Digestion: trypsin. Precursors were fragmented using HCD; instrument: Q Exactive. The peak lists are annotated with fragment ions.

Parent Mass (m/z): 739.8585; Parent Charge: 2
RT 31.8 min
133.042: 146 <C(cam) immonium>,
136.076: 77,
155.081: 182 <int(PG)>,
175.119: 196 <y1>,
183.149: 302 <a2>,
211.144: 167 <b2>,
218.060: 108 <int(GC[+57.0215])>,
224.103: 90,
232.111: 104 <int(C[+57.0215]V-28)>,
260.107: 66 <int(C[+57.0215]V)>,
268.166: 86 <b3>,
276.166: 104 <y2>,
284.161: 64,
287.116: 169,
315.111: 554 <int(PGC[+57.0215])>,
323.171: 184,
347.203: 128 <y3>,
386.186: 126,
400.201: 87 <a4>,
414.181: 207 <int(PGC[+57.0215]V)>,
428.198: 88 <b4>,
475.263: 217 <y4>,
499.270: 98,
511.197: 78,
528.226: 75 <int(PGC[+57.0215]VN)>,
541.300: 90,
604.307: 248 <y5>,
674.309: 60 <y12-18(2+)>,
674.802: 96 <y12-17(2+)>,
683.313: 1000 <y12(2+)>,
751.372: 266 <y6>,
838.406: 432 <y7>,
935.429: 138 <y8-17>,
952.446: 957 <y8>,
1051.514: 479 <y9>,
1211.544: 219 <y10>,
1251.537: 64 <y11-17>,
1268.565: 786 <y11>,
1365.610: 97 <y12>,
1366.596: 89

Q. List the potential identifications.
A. LPGC[+57.0215]VNSFEQATR - 99%

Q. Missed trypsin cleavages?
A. No, none.